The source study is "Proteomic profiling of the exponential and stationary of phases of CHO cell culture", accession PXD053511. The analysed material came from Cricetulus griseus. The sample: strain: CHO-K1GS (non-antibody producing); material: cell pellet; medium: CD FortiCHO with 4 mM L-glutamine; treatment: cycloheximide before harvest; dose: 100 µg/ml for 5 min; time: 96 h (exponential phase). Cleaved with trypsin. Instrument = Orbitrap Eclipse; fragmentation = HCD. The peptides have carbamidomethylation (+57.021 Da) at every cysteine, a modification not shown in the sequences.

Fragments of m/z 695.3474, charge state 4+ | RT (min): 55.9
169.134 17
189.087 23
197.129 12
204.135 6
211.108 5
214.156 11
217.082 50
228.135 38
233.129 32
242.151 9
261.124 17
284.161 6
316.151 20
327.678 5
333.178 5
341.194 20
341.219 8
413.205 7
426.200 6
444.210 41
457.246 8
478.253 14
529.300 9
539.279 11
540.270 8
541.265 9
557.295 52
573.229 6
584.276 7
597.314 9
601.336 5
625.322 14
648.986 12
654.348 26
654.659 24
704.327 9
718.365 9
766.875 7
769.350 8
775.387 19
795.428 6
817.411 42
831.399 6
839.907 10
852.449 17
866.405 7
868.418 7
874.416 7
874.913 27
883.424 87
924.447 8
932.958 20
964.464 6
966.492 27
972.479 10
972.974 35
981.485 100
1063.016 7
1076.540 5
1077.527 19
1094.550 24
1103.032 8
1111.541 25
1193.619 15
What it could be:
1. SEVQIPYPVSENNQVQNGVAFHHGK [99%]
Mods: none
Calculated monoisotopic mass: 2777.3521 Da
Backbone bonds with an ion: 20 of 24
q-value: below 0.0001
Source protein: Squalene monooxygenase (Sqle, A0A8C2LVW3)
Taxon: Cricetulus griseus
Residues the ladder does not order: S1-E2, N13-Q14, V19-A20, G24-K25
Peak identities: {"y18 2+": 981.485, "y16 2+": 883.424, "b5": 557.295, "b2": 217.082, "b7": 817.411, "b4": 444.210, "int. VQ": 228.135, "y18-NH3 2+": 972.974, "int. PY-CO": 233.129, "y9": 966.492, "y16-NH3 2+": 874.913, "b6": 654.348, "y20 2+": 1111.541, "y18 3+": 654.659, "y10": 1094.550, "a2": 189.087, "y17 2+": 932.958, "y3": 341.194, "b3": 316.151, "y14 2+": 775.387, "y10-NH3": 1077.527, "int. PY": 261.124, "int. PV-CO": 169.134, "y8": 852.449, "y11": 1193.619, "y4": 478.253, "y5": 625.322, "int. PV": 197.129, "b5-H2O": 539.279, "int. QI-CO": 214.156, "y18-H2O 2+": 972.479, "y15 2+": 839.907, "y13 2+": 718.365, "a5": 529.300, "y11 2+": 597.314, "int. QI": 242.151, "int. VQI": 341.219, "b5-NH3": 540.270, "y17-NH3 2+": 924.447, "int. PYPV": 457.246, "y20-NH3 2+": 1103.032, "y19 2+": 1063.016, "y16-H2O 2+": 874.416, "y14-NH3 2+": 766.875, "int. PVSE": 413.205, "int. PVS": 284.161, "b4-H2O": 426.200, "y15-NH3 2+": 831.399, "y2": 204.135, "y7": 795.428}